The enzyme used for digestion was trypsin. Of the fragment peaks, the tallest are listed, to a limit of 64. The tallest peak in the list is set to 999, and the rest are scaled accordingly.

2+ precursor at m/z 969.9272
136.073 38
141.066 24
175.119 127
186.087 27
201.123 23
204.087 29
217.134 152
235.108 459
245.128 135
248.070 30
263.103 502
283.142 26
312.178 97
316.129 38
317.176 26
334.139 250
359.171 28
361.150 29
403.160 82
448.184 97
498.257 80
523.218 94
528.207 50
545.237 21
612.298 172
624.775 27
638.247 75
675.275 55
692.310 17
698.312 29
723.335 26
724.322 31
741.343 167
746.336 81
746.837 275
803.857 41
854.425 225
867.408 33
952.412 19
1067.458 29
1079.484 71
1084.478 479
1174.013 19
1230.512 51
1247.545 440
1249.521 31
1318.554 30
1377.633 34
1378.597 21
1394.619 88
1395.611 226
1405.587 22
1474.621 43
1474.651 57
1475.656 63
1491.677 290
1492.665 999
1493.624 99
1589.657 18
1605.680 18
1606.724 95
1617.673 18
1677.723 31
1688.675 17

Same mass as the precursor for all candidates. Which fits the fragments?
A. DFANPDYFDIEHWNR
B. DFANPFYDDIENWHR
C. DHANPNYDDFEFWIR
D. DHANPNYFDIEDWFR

Choice B, DFANPFYDDIENWHR. b and y ions matched: 12 for A, 16 for B, 1 for C and 2 for D.

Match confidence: confident
Assigned peaks: 136.073 (immonium Y); 175.119 (y1); 186.087 (internal-AN); 217.134 (internal-PF-28); 235.108 (a2); 245.128 (internal-PF); 263.103 (b2); 283.142 (internal-ANP); 312.178 (y2); 316.129 (b3-18); 334.139 (b3); 359.171 (internal-NPF); 448.184 (b4); 498.257 (y3); 523.218 (internal-PFYD); 528.207 (b5-17); 545.237 (b5); 612.298 (y4); 638.247 (internal-PFYDD); 675.275 (b6-17); 692.310 (b6); 723.335 (y5-18); 724.322 (y5-17); 741.343 (y5); 746.336 (y11(2+)); 854.425 (y6); 1067.458 (y8-17); 1084.478 (y8); 1230.512 (y9-17); 1247.545 (y9); 1394.619 (y10); 1474.651 (y11-17); 1475.656 (y11-17 iso1); 1491.677 (y11)